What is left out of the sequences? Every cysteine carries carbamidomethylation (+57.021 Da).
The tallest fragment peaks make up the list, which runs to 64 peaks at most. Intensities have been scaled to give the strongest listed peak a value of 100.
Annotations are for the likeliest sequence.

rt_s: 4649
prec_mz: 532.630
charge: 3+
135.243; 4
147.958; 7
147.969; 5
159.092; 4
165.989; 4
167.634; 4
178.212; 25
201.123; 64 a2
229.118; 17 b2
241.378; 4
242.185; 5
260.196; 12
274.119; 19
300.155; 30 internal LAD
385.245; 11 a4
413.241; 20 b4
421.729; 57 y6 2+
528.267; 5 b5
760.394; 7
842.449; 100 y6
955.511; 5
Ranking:
- DILADLIPK[+114.0429]EQAR (highly likely, 90%)
PTMs: a diglycine remnant of ubiquitin on K9; Calculated monoisotopic mass: 1594.8679 Da; Share of listed intensity explained: 75%; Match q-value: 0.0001; Source protein: Citrate synthase, mitochondrial (CS, O75390); Stretches of unproven order: D1-I2, L3-A4, P8-R13

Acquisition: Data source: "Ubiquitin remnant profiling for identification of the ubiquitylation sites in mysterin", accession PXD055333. Biological source: Homo sapiens. Experimental condition: strain: HEK293T; material: cells; genotype: mysterin RING finger and RZ finger mutant (H4014N/H4509A) overexpression; extract: K-ε-GG ubiquitin remnant peptide enrichment. Proteins were digested with trypsin. Recorded with HCD fragmentation (instrument: Orbitrap Fusion Lumos).